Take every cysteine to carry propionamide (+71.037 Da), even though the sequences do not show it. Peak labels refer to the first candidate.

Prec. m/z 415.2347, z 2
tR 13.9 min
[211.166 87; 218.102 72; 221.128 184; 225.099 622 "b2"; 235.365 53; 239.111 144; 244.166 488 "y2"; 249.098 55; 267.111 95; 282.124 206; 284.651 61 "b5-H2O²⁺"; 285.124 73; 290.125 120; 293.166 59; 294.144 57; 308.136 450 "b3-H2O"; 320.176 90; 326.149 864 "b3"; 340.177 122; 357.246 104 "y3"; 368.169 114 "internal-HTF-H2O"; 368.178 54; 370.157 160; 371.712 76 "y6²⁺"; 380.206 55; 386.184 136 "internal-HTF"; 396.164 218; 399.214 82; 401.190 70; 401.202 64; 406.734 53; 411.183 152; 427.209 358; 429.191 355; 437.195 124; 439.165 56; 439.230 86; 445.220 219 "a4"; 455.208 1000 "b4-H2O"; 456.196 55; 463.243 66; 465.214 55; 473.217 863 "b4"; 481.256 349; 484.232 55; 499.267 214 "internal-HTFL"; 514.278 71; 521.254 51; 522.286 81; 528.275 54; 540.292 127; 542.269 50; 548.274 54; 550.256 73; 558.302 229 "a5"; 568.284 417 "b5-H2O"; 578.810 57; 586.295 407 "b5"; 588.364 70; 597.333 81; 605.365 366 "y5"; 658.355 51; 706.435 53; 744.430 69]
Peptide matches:
  SHTFLPK: 0.95
Precursor mass error: +6.6 ppm
Cleavages seen: 5 of 6
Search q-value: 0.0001
From protein: 2',3'-cyclic-nucleotide 3'-phosphodiesterase (CNP, P09543)
Location: 9-15
Observed mass: 828.455 Da

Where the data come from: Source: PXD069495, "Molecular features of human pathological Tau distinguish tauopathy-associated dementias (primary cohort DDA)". Taxonomy: Homo sapiens. Recorded for this sample: material: cerebral cortex; clinical group: chronic traumatic encephalopathy; extract: sarkosyl-insoluble fraction. Proteolysis: trypsin. Instrument for these spectra: timsTOF Pro.